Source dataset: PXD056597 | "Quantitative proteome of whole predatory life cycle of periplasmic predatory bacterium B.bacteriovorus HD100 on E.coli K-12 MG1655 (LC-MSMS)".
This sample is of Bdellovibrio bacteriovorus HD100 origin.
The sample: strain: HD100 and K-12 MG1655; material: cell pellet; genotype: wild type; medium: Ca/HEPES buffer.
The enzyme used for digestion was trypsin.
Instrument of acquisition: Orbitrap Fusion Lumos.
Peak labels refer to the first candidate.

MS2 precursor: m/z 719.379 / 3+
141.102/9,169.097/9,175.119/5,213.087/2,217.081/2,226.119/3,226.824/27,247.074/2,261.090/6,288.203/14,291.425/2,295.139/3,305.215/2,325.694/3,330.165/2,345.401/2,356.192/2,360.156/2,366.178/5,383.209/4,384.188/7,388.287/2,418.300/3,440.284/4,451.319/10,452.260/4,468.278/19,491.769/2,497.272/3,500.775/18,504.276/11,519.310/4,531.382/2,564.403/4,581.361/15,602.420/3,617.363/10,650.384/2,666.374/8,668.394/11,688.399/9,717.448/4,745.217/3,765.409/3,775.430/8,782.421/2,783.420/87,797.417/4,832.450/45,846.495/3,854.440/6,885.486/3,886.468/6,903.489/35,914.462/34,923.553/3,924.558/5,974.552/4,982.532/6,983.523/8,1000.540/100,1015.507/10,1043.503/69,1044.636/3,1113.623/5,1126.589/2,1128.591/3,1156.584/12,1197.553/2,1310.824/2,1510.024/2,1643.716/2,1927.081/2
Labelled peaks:
m/z 175.119: y(1)+ +R
m/z 288.203: y(2)+ +L
m/z 504.276: y(4)+ +SE
m/z 617.363: y(5)+ +I
m/z 688.399: y(6)+ +A
m/z 775.430: y(7)+ +S
m/z 832.450: y(8)+ +G
m/z 903.489: y(9)+ +A
m/z 1000.540: y(10)+ +P
m/z 500.775: y(10)++
m/z 1113.623: y(11)+ +L
m/z 468.278: b(1)+ +[TMTpro]-Y
m/z 581.361: b(2)+ +L
m/z 668.394: b(3)+ +S
m/z 783.420: b(4)+ +D
m/z 914.462: b(5)+ +M
m/z 1043.503: b(6)+ +E
m/z 1156.584: b(7)+ +L
m/z 885.486: y(9)-H2O+
m/z 886.468: y(9)-NH3+
m/z 982.532: y(10)-H2O+
m/z 983.523: y(10)-NH3+
m/z 491.769: y(10)-H2O++
m/z 650.384: b(3)-H2O+
m/z 765.409: b(4)-H2O+
m/z 440.284: a(1)+
m/z 1015.507: a(6)+
m/z 1128.591: a(7)+
m/z 141.102: internal PA-CO
m/z 169.097: internal PA
m/z 217.081: internal SE
m/z 226.119: internal PAG
m/z 247.074: internal DM
m/z 261.090: internal ME
m/z 330.165: internal ISE
m/z 384.188: internal PAGSA
m/z 497.272: internal PAGSAI
m/z 305.215: whole tag
Best match: [TMTpro]-YLSDMELPAGSAISELR [99%]
Chemical formula: C88[13C]7H155N21[15N]2O31S | Calculated monoisotopic mass: 2155.1156 Da | Intensity explained: 81% | Bonds covered: 15 of 16 | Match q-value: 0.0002 | Protein: Geranyltranstransferase (yqiD, Q6MR95) | Species: Bdellovibrio bacteriovorus | Residues whose order the peaks leave open: S14-E15